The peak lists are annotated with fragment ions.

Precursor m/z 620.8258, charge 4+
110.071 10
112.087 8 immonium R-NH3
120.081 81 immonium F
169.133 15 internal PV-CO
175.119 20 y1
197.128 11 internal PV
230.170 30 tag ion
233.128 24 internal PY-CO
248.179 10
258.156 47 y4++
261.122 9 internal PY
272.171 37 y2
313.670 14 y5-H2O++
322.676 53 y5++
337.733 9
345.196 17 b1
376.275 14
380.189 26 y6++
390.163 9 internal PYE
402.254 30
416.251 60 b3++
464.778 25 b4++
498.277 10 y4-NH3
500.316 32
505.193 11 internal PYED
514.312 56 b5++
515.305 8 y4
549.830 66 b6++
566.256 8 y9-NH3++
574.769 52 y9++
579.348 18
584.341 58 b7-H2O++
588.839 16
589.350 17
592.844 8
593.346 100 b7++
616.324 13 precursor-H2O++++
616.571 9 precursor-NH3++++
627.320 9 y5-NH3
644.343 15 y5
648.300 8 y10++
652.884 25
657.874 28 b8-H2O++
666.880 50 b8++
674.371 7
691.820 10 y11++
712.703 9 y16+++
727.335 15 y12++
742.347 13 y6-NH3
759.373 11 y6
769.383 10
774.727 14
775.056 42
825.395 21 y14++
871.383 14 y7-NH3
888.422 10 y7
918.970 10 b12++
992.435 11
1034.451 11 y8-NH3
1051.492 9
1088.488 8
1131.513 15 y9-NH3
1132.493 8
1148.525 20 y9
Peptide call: [TMT6plex]-DK[TMT6plex]EPVASFPYEDESRPR
Match probability: 0.99
Competing matches: none in contention
Formula: C104[13C]8H172N26[15N]2O35 | Mass error: -0.3 ppm | Matched intensity: 79% | Protein match: Splicing factor 45 (RBM17, A0A8V0XUL9) | Protein positions: 185-201 | Taxon: Gallus gallus

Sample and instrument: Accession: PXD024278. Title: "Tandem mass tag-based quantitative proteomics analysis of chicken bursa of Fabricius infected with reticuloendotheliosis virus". Sample species: Gallus gallus. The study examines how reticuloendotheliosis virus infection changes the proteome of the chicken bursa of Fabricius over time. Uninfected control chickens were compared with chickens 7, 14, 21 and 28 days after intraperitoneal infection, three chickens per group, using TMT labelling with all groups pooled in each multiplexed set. Conditions of this sample: strain: specific-pathogen-free chicken; material: bursa of Fabricius; fraction: 5. Digestion was done with trypsin. How were the spectra acquired? On Q Exactive Plus, using HCD.